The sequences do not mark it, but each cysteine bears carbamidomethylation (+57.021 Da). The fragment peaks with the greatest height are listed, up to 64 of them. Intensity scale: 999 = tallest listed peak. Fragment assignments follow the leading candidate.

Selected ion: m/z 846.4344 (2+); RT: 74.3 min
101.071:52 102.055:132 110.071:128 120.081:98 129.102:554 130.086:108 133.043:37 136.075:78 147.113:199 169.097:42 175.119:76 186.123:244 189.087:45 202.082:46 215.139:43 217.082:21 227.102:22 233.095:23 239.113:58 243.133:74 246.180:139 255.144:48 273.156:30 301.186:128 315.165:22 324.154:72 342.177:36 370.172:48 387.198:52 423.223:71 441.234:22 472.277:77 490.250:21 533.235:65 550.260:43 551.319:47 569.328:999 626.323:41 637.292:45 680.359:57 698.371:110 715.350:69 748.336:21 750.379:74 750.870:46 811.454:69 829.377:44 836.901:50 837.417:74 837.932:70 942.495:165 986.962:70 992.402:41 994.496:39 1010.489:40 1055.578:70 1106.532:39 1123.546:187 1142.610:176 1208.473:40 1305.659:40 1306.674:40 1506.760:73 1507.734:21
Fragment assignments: 102.055 immonium E, 129.102 y1-H2O, 130.086 y1-NH3, 136.075 immonium Y, 147.113 y1, 169.097 b2-NH3, 186.123 b2, 202.082 int(SN), 215.139 int(LE-CO), 227.102 int(EP), 243.133 int(LE), 246.180 y2, 255.144 b3-H2O, 273.156 b3, 324.154 int(EPP), 370.172 b4-NH3, 387.198 b4, 423.223 int(PPEV), 472.277 y4, 533.235 b5-NH3, 550.260 b5, 551.319 y5-H2O, 569.328 y5, 637.292 b6, 680.359 y6-H2O, 698.371 y6, 750.379 b7, 811.454 y7, 942.495 y8, 994.496 b9, 1055.578 y9, 1123.546 b10, 1142.610 y10, 1506.760 y13
Best hit: GKSNYSIMLEPPEVK - 0.99
Modifications: none | Molecular formula: C75H122N18O24S | Theoretical neutral mass: 1690.8600 Da | Protein's organism: Homo sapiens | Neutral mass: 1690.854 Da | Residues the ladder does not order: G1-K2, P12-E13

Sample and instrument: The sample comes from Homo sapiens. Experimental condition: method: strong cation exchange fractionation; extract: strong cation exchange peptide fraction; fraction: SCX fraction 5. enzyme=trypsin. The method of fragmentation was HCD.